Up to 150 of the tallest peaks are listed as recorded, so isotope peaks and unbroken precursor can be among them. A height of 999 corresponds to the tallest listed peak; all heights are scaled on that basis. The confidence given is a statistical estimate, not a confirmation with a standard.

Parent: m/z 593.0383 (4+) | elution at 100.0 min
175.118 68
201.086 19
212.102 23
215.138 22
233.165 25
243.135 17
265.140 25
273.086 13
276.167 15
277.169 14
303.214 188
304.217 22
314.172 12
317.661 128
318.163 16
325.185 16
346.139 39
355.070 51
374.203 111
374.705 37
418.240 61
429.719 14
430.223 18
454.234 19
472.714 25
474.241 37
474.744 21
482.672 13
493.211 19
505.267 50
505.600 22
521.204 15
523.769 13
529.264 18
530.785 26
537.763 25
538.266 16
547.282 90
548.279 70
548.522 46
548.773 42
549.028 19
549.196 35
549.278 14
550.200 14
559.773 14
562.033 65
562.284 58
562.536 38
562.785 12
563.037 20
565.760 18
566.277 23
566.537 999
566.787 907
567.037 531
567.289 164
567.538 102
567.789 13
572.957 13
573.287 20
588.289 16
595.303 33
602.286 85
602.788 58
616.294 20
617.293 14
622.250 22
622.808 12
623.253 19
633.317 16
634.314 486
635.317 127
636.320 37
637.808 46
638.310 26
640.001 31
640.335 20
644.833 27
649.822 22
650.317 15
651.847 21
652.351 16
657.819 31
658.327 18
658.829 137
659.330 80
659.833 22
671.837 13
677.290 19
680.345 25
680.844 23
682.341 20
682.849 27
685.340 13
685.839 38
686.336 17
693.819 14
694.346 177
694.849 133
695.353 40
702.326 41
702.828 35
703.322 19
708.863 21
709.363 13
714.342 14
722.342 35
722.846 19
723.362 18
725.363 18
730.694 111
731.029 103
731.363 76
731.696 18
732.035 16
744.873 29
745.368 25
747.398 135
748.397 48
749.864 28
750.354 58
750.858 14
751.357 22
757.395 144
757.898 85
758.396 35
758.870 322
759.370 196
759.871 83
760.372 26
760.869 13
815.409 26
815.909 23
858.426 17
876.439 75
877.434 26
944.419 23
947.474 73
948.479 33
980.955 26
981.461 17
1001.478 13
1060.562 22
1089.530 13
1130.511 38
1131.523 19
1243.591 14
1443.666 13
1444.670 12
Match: [Acetyl]-M[Oxidation]FDFEKPNIEIAEISEDKR [99%]
Calculated monoisotopic mass: 2368.1257 Da | Mass error: -0.7 ppm | Cleavages seen: 14 of 18 | Taxon: Enterocloster citroniae | Measured neutral mass: 2368.124 Da | Residues the ladder does not order: M1-D3, F4-K6
Annotated peaks:
y5 634.31
y2 303.21
y13(2+) 757.40
y6 747.40
y5(2+) 317.66
y5+i 635.32
y6(2+) 374.20
y4 547.28
y13(2+)+i 757.90
y7 876.44
y8 947.47
y1 175.12
y3 418.24
y13(3+) 505.27
y6+i 748.40
y5+2i 636.32
y6(2+)+i 374.71
y8(2+) 474.24
y13(2+)+2i 758.40
y10(2+) 595.30
y8+i 948.48
y16(3+) 640.00
y9(2+) 530.79
y4-H2O(2+) 265.14
y13(3+)+i 505.60
y9 1060.56
y2+i 304.22
y8(2+)+i 474.74
y12(2+) 708.86
y11(2+) 651.85
y16(3+)+i 640.34
y7-H2O 858.43
int(PNI) 325.19
y11(2+)+i 652.35
y5(2+)+i 318.16
y7-H2O(2+) 429.72
y12(2+)+i 709.36
int(EIA) 314.17

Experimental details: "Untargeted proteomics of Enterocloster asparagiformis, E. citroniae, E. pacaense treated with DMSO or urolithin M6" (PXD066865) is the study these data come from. Sample details: material: cell lysate; treatment: vehicle (DMSO); time: 4 h. The proteins had been digested by trypsin. Measurements were performed with Orbitrap Fusion as the instrument.